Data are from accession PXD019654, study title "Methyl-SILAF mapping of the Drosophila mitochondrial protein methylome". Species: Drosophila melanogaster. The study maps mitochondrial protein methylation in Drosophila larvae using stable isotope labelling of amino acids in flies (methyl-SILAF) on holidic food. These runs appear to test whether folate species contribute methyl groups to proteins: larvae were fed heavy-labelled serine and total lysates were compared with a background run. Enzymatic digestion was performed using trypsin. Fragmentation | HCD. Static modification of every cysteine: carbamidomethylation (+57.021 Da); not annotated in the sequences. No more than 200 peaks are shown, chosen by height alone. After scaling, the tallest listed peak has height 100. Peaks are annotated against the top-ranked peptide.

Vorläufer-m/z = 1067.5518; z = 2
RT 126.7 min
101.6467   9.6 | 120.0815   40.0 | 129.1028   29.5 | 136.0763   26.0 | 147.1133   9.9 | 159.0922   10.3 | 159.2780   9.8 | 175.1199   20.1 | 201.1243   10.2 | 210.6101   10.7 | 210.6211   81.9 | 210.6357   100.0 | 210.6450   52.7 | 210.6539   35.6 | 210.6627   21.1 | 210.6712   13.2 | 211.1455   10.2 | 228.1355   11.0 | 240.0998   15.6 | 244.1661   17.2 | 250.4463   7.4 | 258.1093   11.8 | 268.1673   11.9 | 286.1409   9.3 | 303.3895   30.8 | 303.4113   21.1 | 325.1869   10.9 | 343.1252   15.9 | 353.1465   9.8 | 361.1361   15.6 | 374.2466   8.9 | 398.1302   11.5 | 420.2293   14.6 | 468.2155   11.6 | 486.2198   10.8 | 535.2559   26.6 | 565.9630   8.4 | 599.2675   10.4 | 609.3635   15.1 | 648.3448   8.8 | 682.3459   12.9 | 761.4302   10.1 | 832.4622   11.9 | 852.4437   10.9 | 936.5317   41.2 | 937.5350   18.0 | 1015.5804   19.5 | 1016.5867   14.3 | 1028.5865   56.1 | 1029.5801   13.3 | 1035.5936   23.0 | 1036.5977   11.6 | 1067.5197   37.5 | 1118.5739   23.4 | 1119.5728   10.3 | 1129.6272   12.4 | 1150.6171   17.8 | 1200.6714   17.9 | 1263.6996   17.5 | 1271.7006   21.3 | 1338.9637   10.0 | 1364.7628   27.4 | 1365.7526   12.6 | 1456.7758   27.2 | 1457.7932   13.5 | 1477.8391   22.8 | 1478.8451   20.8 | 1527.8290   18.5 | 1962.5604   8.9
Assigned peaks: 147.1133 -> y(1) +K, 420.2293 -> y(4) +AMA, 535.2559 -> y(5) +N(deam), 648.3448 -> y(6) +L, 761.4302 -> y(7) +L, 832.4622 -> y(8) +A, 1028.5865 -> y(10) +PV, 1129.6272 -> y(11) +T, 1200.6714 -> y(12) +A, 1271.7006 -> y(13) +A, 1456.7758 -> y(16) +GGA, 1527.8290 -> y(17) +A, 361.1361 -> b(4), 129.1028 -> y(1)-H2O, 201.1243 -> y(2)-NH3, 343.1252 -> b(4)-H2O, 268.1673 -> int(PVA), 609.3635 -> int(PVALLN(deam)), 120.0815 -> F immonium
Proposed peptide: SGDTVFAGGAAATPVALLN(deam)AMAK
Probability correct: 99%
Other contenders: -
Modified residues: deamidation on N19; Molecular formula: C93H152N24O31S; Calculated monoisotopic mass: 2133.0776 Da; Intensity explained: 27%; Bond coverage: 13 of 22; Organism: Drosophila melanogaster; Measured neutral mass: 2133.089 Da